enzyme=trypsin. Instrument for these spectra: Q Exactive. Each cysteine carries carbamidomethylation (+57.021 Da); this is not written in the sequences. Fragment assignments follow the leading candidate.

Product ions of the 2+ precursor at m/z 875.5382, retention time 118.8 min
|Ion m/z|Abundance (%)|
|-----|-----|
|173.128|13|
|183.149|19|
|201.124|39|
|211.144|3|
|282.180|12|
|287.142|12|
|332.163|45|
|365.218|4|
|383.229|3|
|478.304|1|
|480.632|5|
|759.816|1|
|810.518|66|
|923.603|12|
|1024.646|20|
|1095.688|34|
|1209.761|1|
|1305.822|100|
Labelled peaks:
810.518: y8+
923.603: y9+ +L
1024.646: y10+ +T
1095.688: y11+ +A
1305.822: y13+ +PI
201.124: b2+ +SL
332.163: b3+ +M
173.128: a2+
183.149: internal LP-CO
211.144: internal LP
282.180: internal PIA
383.229: internal PIAT
Proposed peptide: SLMLPIATLPAAGLLLR
Certainty: good
Close rivals: -
Modified residues: none
Molecular formula: C81H144N20O20S
Precursor mass error: +1.8 ppm
Matched intensity: 94%
Backbone bonds with an ion: 7 of 16
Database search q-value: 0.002
Observed mass: 1749.062 Da